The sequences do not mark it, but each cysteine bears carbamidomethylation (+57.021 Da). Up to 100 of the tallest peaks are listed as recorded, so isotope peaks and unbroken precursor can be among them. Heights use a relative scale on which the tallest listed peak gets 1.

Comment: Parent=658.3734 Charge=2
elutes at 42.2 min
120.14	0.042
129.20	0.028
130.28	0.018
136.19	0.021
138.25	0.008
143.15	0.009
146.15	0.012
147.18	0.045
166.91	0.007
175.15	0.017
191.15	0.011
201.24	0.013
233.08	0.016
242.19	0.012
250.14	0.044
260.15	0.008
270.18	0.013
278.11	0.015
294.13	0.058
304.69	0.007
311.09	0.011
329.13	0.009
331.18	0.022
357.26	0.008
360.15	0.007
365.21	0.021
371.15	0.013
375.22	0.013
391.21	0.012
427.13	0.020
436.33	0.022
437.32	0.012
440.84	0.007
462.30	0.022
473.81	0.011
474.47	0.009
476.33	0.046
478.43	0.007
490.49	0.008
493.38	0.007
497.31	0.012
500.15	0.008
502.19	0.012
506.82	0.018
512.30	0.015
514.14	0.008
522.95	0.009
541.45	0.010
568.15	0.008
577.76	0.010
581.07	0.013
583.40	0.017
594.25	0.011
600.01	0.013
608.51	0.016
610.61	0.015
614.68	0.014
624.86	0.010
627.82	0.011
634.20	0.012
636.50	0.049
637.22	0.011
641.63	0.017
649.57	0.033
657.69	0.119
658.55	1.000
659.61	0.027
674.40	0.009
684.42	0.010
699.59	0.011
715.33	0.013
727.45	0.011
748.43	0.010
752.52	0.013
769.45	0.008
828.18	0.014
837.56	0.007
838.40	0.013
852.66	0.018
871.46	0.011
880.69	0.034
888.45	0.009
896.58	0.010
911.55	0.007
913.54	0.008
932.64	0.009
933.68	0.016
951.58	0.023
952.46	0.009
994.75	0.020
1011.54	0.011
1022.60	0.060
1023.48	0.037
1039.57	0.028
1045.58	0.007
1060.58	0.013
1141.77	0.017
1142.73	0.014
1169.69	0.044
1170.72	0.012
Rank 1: VREEIGPVAAFK
Confidence in the match: 0.99
Not ruled out: none found
Formula: C60H98N16O17
Calculated mass: 1314.7296 Da
Matched intensity: 21%
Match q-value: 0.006
Precursor neutral mass: 1314.732 Da
Order not shown by the fragments: V1-R2, E3-G6, P7-V8
Annotation:
1022.60 → b10
294.13 → y2
476.33 → b9++
147.18 → y1
1169.69 → b11
120.14 → imm. F
1023.48 → b10 13C
880.69 → b8
649.57 → precursor-H2O++
129.20 → y1-H2O
951.58 → b9
436.33 → y4
365.21 → y3
1060.58 → y10
497.31 → b4-NH3
1170.72 → b11 13C
684.42 → b6
952.46 → b9 13C
357.26 → a3
913.54 → y9-H2O

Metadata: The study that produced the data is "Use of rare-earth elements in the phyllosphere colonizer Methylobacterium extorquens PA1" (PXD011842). Organism: Methylorubrum extorquens PA1. Sample conditions: strain: PA1; material: bacterial cells. Cleavage enzyme: trypsin. Fragment spectra were generated by HCD and measured on Orbitrap Fusion. MS2 resolution: low (0.5 m/z tolerance).